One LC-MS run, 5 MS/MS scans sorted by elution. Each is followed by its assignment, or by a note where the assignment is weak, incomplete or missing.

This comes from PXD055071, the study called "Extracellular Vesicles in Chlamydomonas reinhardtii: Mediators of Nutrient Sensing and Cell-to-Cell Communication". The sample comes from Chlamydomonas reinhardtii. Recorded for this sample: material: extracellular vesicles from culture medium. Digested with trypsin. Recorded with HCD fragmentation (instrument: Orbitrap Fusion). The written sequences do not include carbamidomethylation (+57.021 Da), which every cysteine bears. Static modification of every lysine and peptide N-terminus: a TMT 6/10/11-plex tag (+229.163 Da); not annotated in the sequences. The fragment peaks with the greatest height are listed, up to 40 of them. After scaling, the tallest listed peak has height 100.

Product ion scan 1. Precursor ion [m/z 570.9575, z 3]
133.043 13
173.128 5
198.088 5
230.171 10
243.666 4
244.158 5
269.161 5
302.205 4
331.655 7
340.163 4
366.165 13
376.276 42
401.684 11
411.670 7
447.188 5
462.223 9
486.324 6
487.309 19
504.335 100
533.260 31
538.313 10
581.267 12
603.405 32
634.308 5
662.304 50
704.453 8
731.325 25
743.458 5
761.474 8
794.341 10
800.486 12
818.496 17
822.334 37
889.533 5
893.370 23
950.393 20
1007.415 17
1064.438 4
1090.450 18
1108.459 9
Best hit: CAAECAGGTVQK with an M+1 precursor (confidence 90%)
Annotation:
133.043 13 = C(cam) immonium
173.128 5 = ?
198.088 5 = ?
230.171 10 = cleaved tag
243.666 4 = ?
244.158 5 = y2-NH3++
269.161 5 = ?
302.205 4 = y3++
331.655 7 = ?
340.163 4 = ?
366.165 13 = ?
376.276 42 = y1
401.684 11 = ?
411.670 7 = ?
447.188 5 = ?
462.223 9 = ?
486.324 6 = y2-H2O
487.309 19 = y2-NH3
504.335 100 = y2
533.260 31 = ?
538.313 10 = ?
581.267 12 = ?
603.405 32 = y3
634.308 5 = ?
662.304 50 = ?
704.453 8 = y4
731.325 25 = ?
743.458 5 = y5-H2O
761.474 8 = y5
794.341 10 = ?
800.486 12 = y6-H2O
818.496 17 = y6
822.334 37 = ?
889.533 5 = y7
893.370 23 = ?
950.393 20 = ?
1007.415 17 = ?
1064.438 4 = ?
1090.450 18 = ?
1108.459 9 = ?

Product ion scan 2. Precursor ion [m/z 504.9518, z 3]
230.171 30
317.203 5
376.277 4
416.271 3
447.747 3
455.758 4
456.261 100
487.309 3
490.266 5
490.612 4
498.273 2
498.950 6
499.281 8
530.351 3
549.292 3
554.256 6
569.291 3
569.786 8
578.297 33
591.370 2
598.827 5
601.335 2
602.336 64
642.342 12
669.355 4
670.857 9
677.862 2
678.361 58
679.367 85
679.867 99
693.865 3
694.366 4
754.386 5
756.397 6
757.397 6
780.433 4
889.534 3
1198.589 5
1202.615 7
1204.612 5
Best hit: SVADLANTNK and a sodium ion in place of a proton (+21.982 Da), position not fixed by the fragments (confidence 40%) / something unlisted (confidence 60%)
Annotation:
230.171 30 = cleaved tag
317.203 5 = b1
376.277 4 = y1
416.271 3 = b2
447.747 3 = ?
455.758 4 = ?
456.261 100 = ?
487.309 3 = b3
490.266 5 = ?
490.612 4 = ?
498.273 2 = ?
498.950 6 = precursor-H2O+++
499.281 8 = precursor-NH3+++
530.351 3 = ?
549.292 3 = y8++
554.256 6 = ?
569.291 3 = ?
569.786 8 = ?
578.297 33 = ?
591.370 2 = y3
598.827 5 = y9++
601.335 2 = ?
602.336 64 = ?
642.342 12 = ?
669.355 4 = ?
670.857 9 = ?
677.862 2 = ?
678.361 58 = ?
679.367 85 = ?
679.867 99 = ?
693.865 3 = ?
694.366 4 = ?
754.386 5 = ?
756.397 6 = ?
757.397 6 = ?
780.433 4 = ?
889.534 3 = y6
1198.589 5 = ?
1202.615 7 = ?
1204.612 5 = ?

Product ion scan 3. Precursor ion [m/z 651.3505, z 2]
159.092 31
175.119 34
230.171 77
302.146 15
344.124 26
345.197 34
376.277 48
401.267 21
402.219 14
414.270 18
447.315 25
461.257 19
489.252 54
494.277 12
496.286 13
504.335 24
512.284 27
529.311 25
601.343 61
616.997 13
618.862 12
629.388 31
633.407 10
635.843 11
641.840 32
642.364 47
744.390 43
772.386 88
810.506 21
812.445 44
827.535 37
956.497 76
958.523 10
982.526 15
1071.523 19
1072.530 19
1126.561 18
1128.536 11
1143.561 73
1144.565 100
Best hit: DGSPWPLGSR with an M+1 precursor (confidence 99%)
Annotation:
159.092 31 = W immonium
175.119 34 = y1
230.171 77 = cleaved tag
302.146 15 = y3-NH3
344.124 26 = ?
345.197 34 = b1
376.277 48 = ?
401.267 21 = ?
402.219 14 = b2
414.270 18 = ?
447.315 25 = ?
461.257 19 = a3
489.252 54 = b3
494.277 12 = int(PWPL)
496.286 13 = ?
504.335 24 = ?
512.284 27 = y5-NH3
529.311 25 = y5
601.343 61 = ?
616.997 13 = ?
618.862 12 = ?
629.388 31 = ?
633.407 10 = ?
635.843 11 = ?
641.840 32 = precursor-H2O++
642.364 47 = ?
744.390 43 = a5
772.386 88 = b5
810.506 21 = ?
812.445 44 = y7
827.535 37 = ?
956.497 76 = y9
958.523 10 = ?
982.526 15 = b7
1071.523 19 = ?
1072.530 19 = ?
1126.561 18 = ?
1128.536 11 = ?
1143.561 73 = ?
1144.565 100 = ?

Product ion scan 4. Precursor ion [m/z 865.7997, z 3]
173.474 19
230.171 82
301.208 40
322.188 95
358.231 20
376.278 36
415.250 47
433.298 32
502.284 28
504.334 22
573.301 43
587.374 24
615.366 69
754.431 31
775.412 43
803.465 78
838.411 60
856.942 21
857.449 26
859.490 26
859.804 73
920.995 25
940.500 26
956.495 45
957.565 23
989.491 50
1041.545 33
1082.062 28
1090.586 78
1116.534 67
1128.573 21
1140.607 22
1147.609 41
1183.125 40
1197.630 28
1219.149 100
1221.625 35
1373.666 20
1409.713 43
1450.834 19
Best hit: ANPSFQDRPLVVTGESYAGK with an M+1 precursor (confidence 90%)
Annotation:
173.474 19 = ?
230.171 82 = cleaved tag
301.208 40 = b1
322.188 95 = ?
358.231 20 = ?
376.278 36 = y1
415.250 47 = b2
433.298 32 = y2
502.284 28 = ?
504.334 22 = y3
573.301 43 = b8++
587.374 24 = ?
615.366 69 = ?
754.431 31 = y5
775.412 43 = ?
803.465 78 = y13++
838.411 60 = ?
856.942 21 = ?
857.449 26 = b6-NH3
859.490 26 = ?
859.804 73 = precursor-NH3+++
920.995 25 = b15++
940.500 26 = y7
956.495 45 = ?
957.565 23 = ?
989.491 50 = b7
1041.545 33 = y8
1082.062 28 = y18-NH3++
1090.586 78 = y18++
1116.534 67 = ?
1128.573 21 = b8-NH3
1140.607 22 = y9
1147.609 41 = y19++
1183.125 40 = ?
1197.630 28 = ?
1219.149 100 = ?
1221.625 35 = ?
1373.666 20 = ?
1409.713 43 = ?
1450.834 19 = ?

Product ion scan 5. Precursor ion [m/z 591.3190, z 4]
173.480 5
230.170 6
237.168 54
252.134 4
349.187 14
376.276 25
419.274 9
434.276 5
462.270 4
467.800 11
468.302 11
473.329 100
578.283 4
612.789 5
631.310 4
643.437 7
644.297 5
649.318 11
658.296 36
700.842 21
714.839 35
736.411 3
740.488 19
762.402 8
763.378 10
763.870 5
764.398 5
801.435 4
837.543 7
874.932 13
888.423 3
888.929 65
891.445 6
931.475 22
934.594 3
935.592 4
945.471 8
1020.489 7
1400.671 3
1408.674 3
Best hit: GCTTLEELCIPPPGLPK + a sodium ion in place of a proton (+21.982 Da) (site open) (confidence 90%)
Annotation:
173.480 5 = ?
230.170 6 = cleaved tag
237.168 54 = y2++
252.134 4 = int(PPG)
349.187 14 = int(PPPG)
376.276 25 = y1
419.274 9 = y6++
434.276 5 = ?
462.270 4 = int(PPPGL)
467.800 11 = y7++
468.302 11 = y7++ isotope
473.329 100 = y2
578.283 4 = ?
612.789 5 = ?
631.310 4 = b4-H2O
643.437 7 = y4
644.297 5 = ?
649.318 11 = b4
658.296 36 = ?
700.842 21 = ?
714.839 35 = ?
736.411 3 = y11++
740.488 19 = y5
762.402 8 = b5
763.378 10 = ?
763.870 5 = ?
764.398 5 = ?
801.435 4 = ?
837.543 7 = y6
874.932 13 = ?
888.423 3 = ?
888.929 65 = ?
891.445 6 = b6
931.475 22 = ?
934.594 3 = y7
935.592 4 = ?
945.471 8 = ?
1020.489 7 = ?
1400.671 3 = ?
1408.674 3 = ?